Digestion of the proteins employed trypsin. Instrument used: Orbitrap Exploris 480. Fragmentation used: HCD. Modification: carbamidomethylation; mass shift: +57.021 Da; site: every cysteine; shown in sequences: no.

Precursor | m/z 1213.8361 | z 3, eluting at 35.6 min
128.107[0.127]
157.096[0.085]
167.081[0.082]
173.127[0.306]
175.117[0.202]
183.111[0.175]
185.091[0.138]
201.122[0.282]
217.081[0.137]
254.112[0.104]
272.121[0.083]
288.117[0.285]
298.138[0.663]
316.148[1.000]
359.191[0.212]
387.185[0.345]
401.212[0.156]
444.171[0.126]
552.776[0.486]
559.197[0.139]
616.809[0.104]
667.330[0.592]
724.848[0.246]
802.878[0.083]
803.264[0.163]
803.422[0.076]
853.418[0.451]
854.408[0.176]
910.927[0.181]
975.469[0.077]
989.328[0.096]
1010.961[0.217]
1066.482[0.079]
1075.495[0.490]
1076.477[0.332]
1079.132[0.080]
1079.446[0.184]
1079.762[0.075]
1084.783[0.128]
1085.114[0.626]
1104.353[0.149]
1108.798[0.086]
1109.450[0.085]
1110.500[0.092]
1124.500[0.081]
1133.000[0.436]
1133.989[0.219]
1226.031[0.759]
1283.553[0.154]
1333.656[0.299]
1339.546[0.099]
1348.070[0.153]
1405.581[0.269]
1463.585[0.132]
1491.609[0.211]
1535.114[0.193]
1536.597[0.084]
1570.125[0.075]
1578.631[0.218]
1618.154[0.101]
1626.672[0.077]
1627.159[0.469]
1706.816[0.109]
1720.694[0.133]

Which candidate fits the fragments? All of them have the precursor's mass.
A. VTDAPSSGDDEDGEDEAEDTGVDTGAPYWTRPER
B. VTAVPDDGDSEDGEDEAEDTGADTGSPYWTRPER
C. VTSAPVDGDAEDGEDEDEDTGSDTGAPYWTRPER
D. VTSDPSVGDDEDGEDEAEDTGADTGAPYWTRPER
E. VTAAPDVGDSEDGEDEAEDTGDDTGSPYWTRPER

A: VTDAPSSGDDEDGEDEAEDTGVDTGAPYWTRPER. Matching the b and y ions to the spectrum gives 23 for A, 4 for B, 9 for C, 8 for D and 4 for E.

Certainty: 0.99
Ion assignments: internal-GV = 157.10, internal-PS-H2O = 167.08, a(2) = 173.13, y(1) = 175.12, b(2)-H2O = 183.11, internal-PS = 185.09, b(2) = 201.12, internal-TD = 217.08, internal-PSS-H2O = 254.11, internal-PSS = 272.12, internal-TDA = 288.12, b(3)-H2O = 298.14, b(3) = 316.15, a(4) = 359.19, b(4) = 387.19, y(3) = 401.21, internal-PSSGD = 444.17, y(8)^2 = 552.78, internal-PSSGDD = 559.20, y(10)^2 = 616.81, y(11)^2 = 667.33, y(12)^2 = 724.85, y(14)^2 = 802.88, y(15)^2 = 853.42, y(16)^2 = 910.93, y(18)^2 = 1010.96, y(19)-H2O^2 = 1066.48, y(19)^2 = 1075.50, y(20)-NH3^2 = 1124.50, y(20)^2 = 1133.00, y(22)^2 = 1226.03, y(23)^2 = 1283.55, y(11) = 1333.66, y(24)-NH3^2 = 1339.55, y(24)^2 = 1348.07, y(25)^2 = 1405.58, y(27)^2 = 1491.61, y(28)^2 = 1535.11, y(29)-NH3^2 = 1570.13, y(29)^2 = 1578.63, y(30)-H2O^2 = 1618.15, y(30)^2 = 1627.16